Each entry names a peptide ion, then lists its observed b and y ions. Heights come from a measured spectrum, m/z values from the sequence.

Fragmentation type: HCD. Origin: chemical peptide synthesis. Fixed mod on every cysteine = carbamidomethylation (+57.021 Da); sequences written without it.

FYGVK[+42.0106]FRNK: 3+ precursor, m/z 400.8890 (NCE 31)
147.113	6 y1
261.156	5 y2
311.139	3 b2
367.719	49 y5 2+
368.160	2 b3
417.257	36 y3
445.764	69 y7 2+
527.296	26 y8 2+
564.325	76 y4
734.431	100 y5
833.499	12 y6
890.521	29 y7

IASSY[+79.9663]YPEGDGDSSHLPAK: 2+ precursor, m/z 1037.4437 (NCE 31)
147.113	4 y1
185.128	6 b2
315.203	44 y3
602.222	7 b5
655.305	14 y13 2+
736.836	15 y14 2+
739.410	12 y7
765.286	4 b6
911.458	14 y9
945.383	6 y17 2+
980.902	4 y18 2+
1083.506	26 y11
1212.549	5 y12
1309.602	100 y13
1472.665	23 y14

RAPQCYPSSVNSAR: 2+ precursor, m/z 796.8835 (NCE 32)
175.119	98 y1
228.146	49 b2
246.156	16 y2
333.188	14 y3
453.257	20 b4
613.287	21 b5
674.309	11 b12 2+
683.314	37 y12 2+
776.351	100 b6
817.416	73 y8
873.404	11 b7
960.436	14 b8
980.480	31 y9
1047.468	25 b9
1140.510	23 y10
1146.536	34 b10
1260.579	29 b11
1347.611	14 b12
1365.622	97 y12
1418.648	36 b13
1436.659	50 y13